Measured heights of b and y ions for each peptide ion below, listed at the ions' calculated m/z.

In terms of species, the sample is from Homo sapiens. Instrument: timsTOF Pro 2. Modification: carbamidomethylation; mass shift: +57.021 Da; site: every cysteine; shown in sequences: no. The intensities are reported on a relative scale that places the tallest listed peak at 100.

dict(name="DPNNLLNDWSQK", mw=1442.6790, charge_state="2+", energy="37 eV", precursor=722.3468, mz=[213.087, 275.171, 327.130, 362.203, 441.173, 548.283, 554.257, 663.310, 667.341, 777.353, 781.384, 890.437, 896.411, 1003.521, 1082.490, 1117.564, 1231.607], intensity=[19, 16, 25, 23, 39, 84, 82, 45, 32, 77, 17, 100, 32, 36, 12, 18, 13], annotation=["b2", "y2", "b3", "y3", "b4", "y4", "b5", "y5", "b6", "y6", "b7", "y7", "b8", "y8", "b9", "y9", "y10"])

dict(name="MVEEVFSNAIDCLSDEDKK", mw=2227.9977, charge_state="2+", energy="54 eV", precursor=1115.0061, mz=[231.116, 275.208, 360.159, 390.235, 489.201, 519.277, 588.270, 634.304, 721.336, 735.338, 822.370, 834.420, 936.413, 994.451, 1007.450, 1109.478, 1120.534, 1222.562, 1293.599, 1407.642, 1494.674, 1508.676, 1641.742], intensity=[33, 36, 29, 37, 100, 65, 52, 46, 50, 33, 19, 9, 22, 40, 33, 18, 22, 24, 3, 12, 23, 20, 3], annotation=["b2", "y2", "b3", "y3", "b4", "y4", "b5", "y5", "y6", "b6", "b7", "y7", "b8", "y8", "b9", "y9", "b10", "y10", "y11", "y12", "y13", "b13", "y14"])

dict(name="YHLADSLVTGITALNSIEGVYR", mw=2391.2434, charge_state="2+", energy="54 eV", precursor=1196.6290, mz=[301.130, 414.214, 485.251, 494.272, 600.278, 623.315, 687.310, 736.399, 800.394, 899.462, 937.474, 1000.510, 1057.531, 1121.595, 1170.615, 1392.748, 1592.864], intensity=[38, 78, 8, 71, 84, 80, 50, 38, 48, 96, 78, 34, 100, 60, 73, 56, 50], annotation=["b2", "b3", "b4", "y4", "b5", "y5", "b6", "y6", "b7", "b8", "y8", "b9", "b10", "y10", "b11", "y13", "y15"])

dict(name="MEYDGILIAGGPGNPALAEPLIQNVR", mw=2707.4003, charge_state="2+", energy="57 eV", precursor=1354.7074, mz=[261.090, 274.187, 388.230, 424.154, 516.289, 539.181, 596.202, 629.373, 709.286, 742.457, 822.370, 839.510, 935.454, 968.552, 1006.491, 1039.589, 1063.513, 1120.534, 1152.674, 1217.587, 1223.711, 1274.609, 1320.763, 1388.651, 1434.806, 1485.704, 1491.828, 1556.741, 1588.881, 1645.902, 1669.825, 1702.923], intensity=[7, 7, 35, 10, 54, 10, 16, 18, 60, 4, 60, 100, 59, 37, 35, 30, 18, 28, 23, 2, 8, 13, 40, 6, 10, 5, 5, 8, 16, 5, 2, 6], annotation=["b2", "y2", "y3", "b3", "y4", "b4", "b5", "y5", "b6", "y6", "b7", "y7", "b8", "y8", "b9", "y9", "b10", "b11", "y10", "b12", "y11", "b13", "y12", "b14", "y13", "b15", "y14", "b16", "y15", "y16", "b17", "y17"])

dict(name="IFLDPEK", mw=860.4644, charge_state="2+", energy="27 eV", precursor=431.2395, mz=[276.155, 373.208, 488.235, 586.324, 601.319, 748.388], intensity=[67, 100, 70, 35, 65, 39], annotation=["y2", "y3", "y4", "b5", "y5", "y6"])

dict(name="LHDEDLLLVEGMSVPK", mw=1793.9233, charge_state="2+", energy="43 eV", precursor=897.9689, mz=[244.166, 251.150, 343.234, 366.177, 430.266, 495.220, 610.247, 618.328, 723.331, 747.371, 836.415, 846.439, 949.499, 959.523, 1048.567, 1072.607, 1177.610, 1185.691, 1234.631, 1452.704, 1544.788, 1551.772], intensity=[71, 34, 58, 80, 36, 46, 48, 60, 100, 26, 51, 42, 51, 27, 83, 26, 68, 39, 34, 26, 32, 20], annotation=["y2", "b2", "y3", "b3", "y4", "b4", "b5", "y6", "b6", "y7", "b7", "y8", "b8", "y9", "b9", "y10", "b10", "y11", "b11", "b13", "y14", "b14"])

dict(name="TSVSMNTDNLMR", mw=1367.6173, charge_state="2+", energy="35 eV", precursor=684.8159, mz=[288.155, 375.187, 419.243, 533.286, 620.271, 648.313, 749.361, 863.404, 950.388, 994.444, 1063.472, 1081.476, 1180.545, 1194.513], intensity=[52, 56, 58, 58, 13, 43, 44, 96, 51, 100, 35, 66, 50, 34], annotation=["b3", "b4", "y3", "y4", "b6", "y5", "y6", "y7", "b9", "y8", "b10", "y9", "y10", "b11"])

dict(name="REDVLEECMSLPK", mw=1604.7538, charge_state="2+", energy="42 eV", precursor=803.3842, mz=[244.166, 357.250, 500.246, 613.330, 735.353, 742.373, 864.395, 871.416, 1031.446, 1205.590, 1249.519, 1362.603], intensity=[100, 55, 72, 78, 64, 89, 85, 46, 45, 25, 77, 97], annotation=["y2", "y3", "b4", "b5", "y6", "b6", "y7", "b7", "b8", "y10", "b10", "b11"])

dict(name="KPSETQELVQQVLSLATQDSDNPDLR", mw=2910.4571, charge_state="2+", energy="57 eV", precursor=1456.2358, mz=[288.203, 403.230, 500.283, 543.277, 614.326, 729.353, 816.385, 913.463, 1160.518, 1231.555, 1367.717, 1431.671], intensity=[79, 100, 36, 55, 69, 64, 39, 59, 59, 38, 6, 82], annotation=["y2", "y3", "y4", "b5", "y5", "y6", "y7", "b8", "y10", "y11", "b12", "y13"])